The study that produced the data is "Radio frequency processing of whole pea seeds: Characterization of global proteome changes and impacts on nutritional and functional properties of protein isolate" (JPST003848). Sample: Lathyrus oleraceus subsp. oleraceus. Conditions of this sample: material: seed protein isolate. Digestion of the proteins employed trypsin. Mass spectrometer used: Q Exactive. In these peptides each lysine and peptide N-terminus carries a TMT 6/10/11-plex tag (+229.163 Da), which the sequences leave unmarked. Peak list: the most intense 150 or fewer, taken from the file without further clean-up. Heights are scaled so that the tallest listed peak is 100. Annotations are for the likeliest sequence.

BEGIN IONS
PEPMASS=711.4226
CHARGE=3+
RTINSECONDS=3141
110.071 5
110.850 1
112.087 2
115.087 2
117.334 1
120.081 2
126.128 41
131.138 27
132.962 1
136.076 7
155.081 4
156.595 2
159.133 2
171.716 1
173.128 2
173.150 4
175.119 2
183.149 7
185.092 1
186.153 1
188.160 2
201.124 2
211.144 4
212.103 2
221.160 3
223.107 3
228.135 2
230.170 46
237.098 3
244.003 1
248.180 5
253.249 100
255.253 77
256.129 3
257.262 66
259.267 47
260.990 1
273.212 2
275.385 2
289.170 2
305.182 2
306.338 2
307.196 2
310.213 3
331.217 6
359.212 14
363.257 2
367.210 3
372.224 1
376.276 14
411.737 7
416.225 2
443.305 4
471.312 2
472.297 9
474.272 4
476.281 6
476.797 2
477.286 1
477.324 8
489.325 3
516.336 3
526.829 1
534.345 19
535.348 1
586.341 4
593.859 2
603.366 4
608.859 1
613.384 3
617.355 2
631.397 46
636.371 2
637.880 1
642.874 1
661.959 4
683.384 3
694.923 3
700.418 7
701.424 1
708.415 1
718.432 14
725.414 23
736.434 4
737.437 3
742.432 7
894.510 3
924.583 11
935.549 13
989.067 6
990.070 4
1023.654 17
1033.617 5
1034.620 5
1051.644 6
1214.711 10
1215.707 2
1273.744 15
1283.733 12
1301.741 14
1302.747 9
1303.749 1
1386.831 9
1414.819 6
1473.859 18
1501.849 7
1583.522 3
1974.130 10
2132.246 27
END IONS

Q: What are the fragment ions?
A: 376.276: y1 +K | 477.324: y2 +T | 534.345: y3 +G | 631.397: y4 +P | 718.432: y5 +S | 359.212: b1 +E | 472.297: b2 +L | 586.341: b3 +N | 742.432: b4 +R | 476.797: b6 2+ +PI | 1051.644: b7 +V | 1214.711: b8 +Y | 1301.741: b9 +S | 1414.819: b10 +L | 1501.849: b11 +S | 516.336: y3-H2O | 613.384: y4-H2O | 307.196: y4-H2O 2+ | 700.418: y5-H2O | 725.414: b4-NH3 | 411.737: b5-NH3 2+ | 935.549: b6-NH3 | 1034.620: b7-NH3 | 1283.733: b9-H2O | 331.217: a1 | 1023.654: a7 | 1273.744: a9 | 1386.831: a10 | 1473.859: a11 | 2132.246: precursor | 256.129: int PGT | 310.213: int PIV | 112.087: R-NH3 immonium | 136.076: Y immonium | 230.170: whole tag | 126.128: reporter | 131.138: reporter | 535.348: y3 isotope | 701.424: y5-H2O isotope | 1215.707: b8 isotope | 1302.747: b9 isotope | 1303.749: b9 2nd isotope

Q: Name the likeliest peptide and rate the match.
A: ELNRPIVYSLSPGTK
Est. probability: 99%

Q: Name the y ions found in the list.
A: y1, y2, y3, y4 and y5.

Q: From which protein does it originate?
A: Alpha-galactosidase (KIW84_052758, A0A9D4WSZ9, Pisum sativum), residues 241 to 255.

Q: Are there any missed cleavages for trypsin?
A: There are none.

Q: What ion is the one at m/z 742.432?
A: The peak at m/z 742.432 is b4: the first 4 residues (ELNR), charge 1+.